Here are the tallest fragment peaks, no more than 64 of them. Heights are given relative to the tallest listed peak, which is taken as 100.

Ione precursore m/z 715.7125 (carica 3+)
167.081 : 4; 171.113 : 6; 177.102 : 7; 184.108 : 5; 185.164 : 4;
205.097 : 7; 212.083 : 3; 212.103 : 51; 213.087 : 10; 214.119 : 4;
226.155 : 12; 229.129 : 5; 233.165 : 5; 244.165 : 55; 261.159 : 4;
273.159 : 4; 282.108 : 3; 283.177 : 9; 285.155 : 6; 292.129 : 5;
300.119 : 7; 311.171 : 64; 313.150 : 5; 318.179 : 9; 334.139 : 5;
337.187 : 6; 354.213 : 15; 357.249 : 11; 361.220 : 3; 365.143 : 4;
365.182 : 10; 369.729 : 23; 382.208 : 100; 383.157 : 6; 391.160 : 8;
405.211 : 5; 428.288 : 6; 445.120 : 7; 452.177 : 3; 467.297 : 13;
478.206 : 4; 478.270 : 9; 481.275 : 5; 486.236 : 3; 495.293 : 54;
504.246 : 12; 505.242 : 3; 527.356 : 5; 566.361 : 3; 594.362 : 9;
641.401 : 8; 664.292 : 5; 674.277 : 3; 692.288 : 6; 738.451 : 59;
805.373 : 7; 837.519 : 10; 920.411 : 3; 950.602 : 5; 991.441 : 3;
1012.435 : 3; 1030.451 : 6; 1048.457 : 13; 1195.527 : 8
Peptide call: IGFADPDSTSGFLVPNVAIPK
Assignment confidence: almost certain
Formula: C99H153N23O30; Explained intensity: 69%; Bond coverage: 13 of 20; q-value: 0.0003; Neutral mass: 2144.116 Da
Peak assignments:
- y2, 244.165
- y3, 357.249
- y4, 428.288
- y5, 527.356
- y6, 641.401
- y7, 738.451
- y7 2+, 369.729
- y8, 837.519
- y9, 950.602
- b2, 171.113
- b3, 318.179
- b5, 504.246
- b10, 991.441
- b11, 1048.457
- b12, 1195.527
- y2-H2O, 226.155
- y7-NH3 2+, 361.220
- y9-NH3 2+, 467.297
- b5-H2O, 486.236
- b11-H2O, 1030.451
- internal-PDS-H2O, 282.108
- internal-NVA, 285.155
- internal-SGF, 292.129
- internal-PDS, 300.119
- internal-VPN, 311.171
- internal-FAD, 334.139
- internal-PNVA, 382.208
- internal-GFAD, 391.160
- internal-SGFL, 405.211
- internal-PNVAI, 495.293

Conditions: enzyme=trypsin. Tandem mass spectra were obtained on Q Exactive by means of HCD fragmentation.